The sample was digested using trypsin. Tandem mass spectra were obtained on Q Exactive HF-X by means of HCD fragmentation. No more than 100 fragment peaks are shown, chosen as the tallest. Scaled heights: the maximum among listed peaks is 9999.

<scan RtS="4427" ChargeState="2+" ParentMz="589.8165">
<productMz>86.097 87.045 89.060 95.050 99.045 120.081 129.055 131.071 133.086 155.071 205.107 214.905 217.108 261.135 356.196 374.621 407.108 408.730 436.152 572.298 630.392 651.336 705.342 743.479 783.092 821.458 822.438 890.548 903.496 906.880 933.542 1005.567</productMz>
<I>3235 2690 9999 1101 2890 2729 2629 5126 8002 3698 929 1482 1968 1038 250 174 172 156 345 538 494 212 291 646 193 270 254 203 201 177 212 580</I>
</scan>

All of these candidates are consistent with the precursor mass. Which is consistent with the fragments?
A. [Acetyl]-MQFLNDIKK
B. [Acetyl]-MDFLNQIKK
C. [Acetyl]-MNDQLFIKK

Final answer: B, [Acetyl]-MDFLNQIKK. b and y ions matched to peaks: 1 for A, 5 for B and 1 for C.

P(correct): 99%
Marked peaks:
- y(5), 630.392
- y(6), 743.479
- y(7), 890.548
- y(8), 1005.567
- b(3), 436.152
- immonium L/I, 86.097
- immonium F, 120.081